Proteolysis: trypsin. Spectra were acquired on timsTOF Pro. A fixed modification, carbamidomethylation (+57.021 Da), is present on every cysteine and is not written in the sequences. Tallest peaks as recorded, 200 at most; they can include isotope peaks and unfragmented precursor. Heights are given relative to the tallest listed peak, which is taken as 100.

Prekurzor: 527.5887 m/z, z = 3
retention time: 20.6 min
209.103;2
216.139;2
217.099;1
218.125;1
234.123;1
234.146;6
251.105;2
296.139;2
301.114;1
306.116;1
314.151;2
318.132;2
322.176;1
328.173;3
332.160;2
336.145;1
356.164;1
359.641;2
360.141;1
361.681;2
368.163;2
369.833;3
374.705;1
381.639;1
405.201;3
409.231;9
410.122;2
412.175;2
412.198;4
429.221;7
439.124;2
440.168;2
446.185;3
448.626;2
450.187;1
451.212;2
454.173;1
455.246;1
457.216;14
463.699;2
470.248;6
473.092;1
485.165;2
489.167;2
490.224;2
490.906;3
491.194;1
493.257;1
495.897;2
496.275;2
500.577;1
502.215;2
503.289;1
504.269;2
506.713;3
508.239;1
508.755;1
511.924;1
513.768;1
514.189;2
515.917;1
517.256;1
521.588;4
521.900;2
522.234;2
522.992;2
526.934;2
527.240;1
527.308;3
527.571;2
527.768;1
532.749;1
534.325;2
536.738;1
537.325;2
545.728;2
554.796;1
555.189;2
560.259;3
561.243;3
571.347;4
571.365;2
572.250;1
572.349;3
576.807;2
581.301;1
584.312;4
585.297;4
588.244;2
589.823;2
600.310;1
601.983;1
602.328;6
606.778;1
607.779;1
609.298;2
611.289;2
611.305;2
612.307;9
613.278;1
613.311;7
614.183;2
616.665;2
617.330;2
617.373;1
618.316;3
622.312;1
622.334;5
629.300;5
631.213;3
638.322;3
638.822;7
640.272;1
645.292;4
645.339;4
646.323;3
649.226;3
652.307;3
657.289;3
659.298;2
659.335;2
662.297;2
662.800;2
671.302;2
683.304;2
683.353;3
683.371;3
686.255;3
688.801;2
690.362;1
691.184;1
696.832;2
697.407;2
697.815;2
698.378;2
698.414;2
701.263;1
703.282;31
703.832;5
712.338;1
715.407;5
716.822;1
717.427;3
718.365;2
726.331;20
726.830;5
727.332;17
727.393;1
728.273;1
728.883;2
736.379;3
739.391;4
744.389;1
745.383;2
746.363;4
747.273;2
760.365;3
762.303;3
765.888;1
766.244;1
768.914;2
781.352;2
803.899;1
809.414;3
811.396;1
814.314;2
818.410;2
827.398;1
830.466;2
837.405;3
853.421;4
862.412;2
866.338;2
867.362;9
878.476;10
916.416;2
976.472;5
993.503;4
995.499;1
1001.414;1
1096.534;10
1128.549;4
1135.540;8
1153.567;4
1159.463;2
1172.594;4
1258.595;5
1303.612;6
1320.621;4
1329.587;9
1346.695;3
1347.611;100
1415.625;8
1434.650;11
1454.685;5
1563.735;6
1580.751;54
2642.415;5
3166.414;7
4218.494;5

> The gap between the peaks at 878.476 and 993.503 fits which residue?
The two peaks differ by 115.027; this matches aspartate (D), residue mass 115.027.

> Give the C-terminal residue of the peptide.
Residue: lysine (K).

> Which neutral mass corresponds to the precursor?
With 1.00728 as the proton mass, (m/z − 1.00728) × 3 = 1579.744 Da.

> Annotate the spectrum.
234.146 → y2
602.328 → y5
715.407 → y6
878.476 → y7
993.503 → y8
328.173 → b3
457.216 → b4
703.282 → b6
866.338 → b7
490.224 → b8^2
1135.540 → b9
1347.611 → b11
1434.650 → b12
584.312 → y5-H2O
585.297 → y5-NH3
697.407 → y6-H2O
698.378 → y6-NH3
976.472 → y8-NH3
703.832 → y12-H2O^2
686.255 → b6-NH3
1329.587 → b11-H2O
429.221 → a4
521.588 → prec-H2O^3
1580.751 → prec
301.114 → int NGE
698.414 → y6-H2O M+1

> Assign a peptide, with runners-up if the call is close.
RNGEMDYLRPDSK
Chance of being right: 0.99
Alternative assignments: none

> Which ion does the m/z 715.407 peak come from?
The peak at m/z 715.407 belongs to y6, i.e. the last 6 residues (LRPDSK), charge 1+.